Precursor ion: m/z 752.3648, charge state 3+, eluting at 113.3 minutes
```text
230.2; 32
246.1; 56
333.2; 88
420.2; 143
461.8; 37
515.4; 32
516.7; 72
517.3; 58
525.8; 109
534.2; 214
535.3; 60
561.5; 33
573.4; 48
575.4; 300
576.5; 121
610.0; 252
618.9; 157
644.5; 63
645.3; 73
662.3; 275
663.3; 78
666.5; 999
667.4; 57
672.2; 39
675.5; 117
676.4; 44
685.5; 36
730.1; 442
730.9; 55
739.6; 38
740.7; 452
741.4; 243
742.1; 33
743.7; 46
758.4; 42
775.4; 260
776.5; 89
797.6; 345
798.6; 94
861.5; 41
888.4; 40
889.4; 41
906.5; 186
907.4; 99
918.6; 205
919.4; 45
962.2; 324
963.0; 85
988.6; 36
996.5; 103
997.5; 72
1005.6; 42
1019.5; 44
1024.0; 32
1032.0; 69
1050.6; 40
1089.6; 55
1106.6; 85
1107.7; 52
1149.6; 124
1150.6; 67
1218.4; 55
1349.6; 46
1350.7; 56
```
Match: (+229.16)-VGEC(+57.02)SC(+57.02)QVSLMLQNSSAR
Estimated probability: 99%
Competing matches: none
Modified residues: a TMT 6/10/11-plex tag on the N-terminus, carbamidomethylation on C4 and carbamidomethylation on C6; Error: +0.8 ppm; Explained intensity: 75%; Bonds covered: 11 of 17; Taxon: Homo sapiens
What each peak is:
y2	246.1
y3	333.2
y4	420.2
b3	515.4
y5-NH3	517.3
b7²⁺	525.8
y5	534.2
y5 isotope	535.3
b8²⁺	575.4
b9-H2O²⁺	610.0
b9²⁺	618.9
y6-NH3	645.3
y6	662.3
y6 isotope	663.3
b10-H2O²⁺	666.5
b10²⁺ or b4	675.5
b11²⁺	740.7
y7-NH3	758.4
y7	775.4
y7 isotope	776.5
b12²⁺	797.6
b13²⁺	861.5
y8-NH3	889.4
y8	906.5
y8 isotope	907.4
b14²⁺	918.6
b15²⁺	962.2
b16-H2O²⁺	996.5
b16²⁺	1005.6
y9	1019.5
b17-H2O²⁺	1032.0
b7	1050.6
y10-NH3	1089.6
y10	1106.6
y10 isotope	1107.7
b8	1149.6
b8 isotope	1150.6
b10	1349.6

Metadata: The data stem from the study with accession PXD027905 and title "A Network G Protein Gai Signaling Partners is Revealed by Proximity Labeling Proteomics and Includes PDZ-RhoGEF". The material is from Homo sapiens. Digested with trypsin. MS2 spectra: CID, acquired on Orbitrap Fusion. Low-resolution MS/MS; allow 0.5 m/z on fragment masses.